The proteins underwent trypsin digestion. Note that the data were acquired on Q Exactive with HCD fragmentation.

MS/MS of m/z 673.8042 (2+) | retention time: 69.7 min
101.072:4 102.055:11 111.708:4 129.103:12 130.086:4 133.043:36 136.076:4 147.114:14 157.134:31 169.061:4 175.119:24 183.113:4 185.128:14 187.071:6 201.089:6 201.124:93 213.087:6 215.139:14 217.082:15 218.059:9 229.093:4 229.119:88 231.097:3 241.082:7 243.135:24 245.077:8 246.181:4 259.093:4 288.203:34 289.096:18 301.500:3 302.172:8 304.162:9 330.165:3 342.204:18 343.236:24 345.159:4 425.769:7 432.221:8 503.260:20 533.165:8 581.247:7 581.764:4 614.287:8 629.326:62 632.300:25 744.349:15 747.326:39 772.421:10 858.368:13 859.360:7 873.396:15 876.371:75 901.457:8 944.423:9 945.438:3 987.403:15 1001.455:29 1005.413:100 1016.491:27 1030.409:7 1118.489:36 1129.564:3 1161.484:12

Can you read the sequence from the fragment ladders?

A neutral mass of 1345.594 Da follows from the precursor at m/z 673.8042 with charge 2+.

y series (read from the C-terminus; start 19.018, water plus a proton):
y1 175.119: +156.101 = R
y2 304.162: +129.043 = E
y3 432.221: +128.059 = Q
y4 503.260: +71.039 = A
y5 632.300: +129.040 = E
y6 747.326: +115.026 = D
y7 876.371: +129.045 = E
y8 1005.413: +129.042 = E
y9 1118.489: +113.076 = L/I
Subtracting the last y ion from MH+: 228.11 = perhaps D + L/I, or E + V, or M + P (order unknown)

b series from the N-terminal end, starting value H+ (1.007):
b2 229.119: +228.112 = perhaps D + L/I, or E + V, or M + P (order unknown)
b3 342.204: +113.085 = L/I

The steps fix (228.112 Da)LEEDEAQER, where a mass stands for residues that they leave open. Each L may be isoleucine.

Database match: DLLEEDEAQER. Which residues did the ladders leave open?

DL accounts for the 228.112 gap (calc. 228.111).
The whole peptide comes to 1345.600 Da, against 1345.594 measured.

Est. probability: 99%
Peak annotations: 101.072 immonium Q | 102.055 immonium E | 175.119 y1 | 201.089 internal EA | 201.124 a2 | 215.139 internal LE-CO | 217.082 internal ED-CO | 229.119 b2 | 231.097 internal EE-CO | 241.082 internal EE-H2O | 243.135 internal LE | 245.077 internal ED | 259.093 internal EE | 304.162 y2 | 342.204 b3 | 432.221 y3 | 503.260 y4 | 614.287 y5-H2O | 632.300 y5 | 747.326 y6 | 858.368 y7-H2O | 876.371 y7 | 987.403 y8-H2O | 1005.413 y8 | 1118.489 y9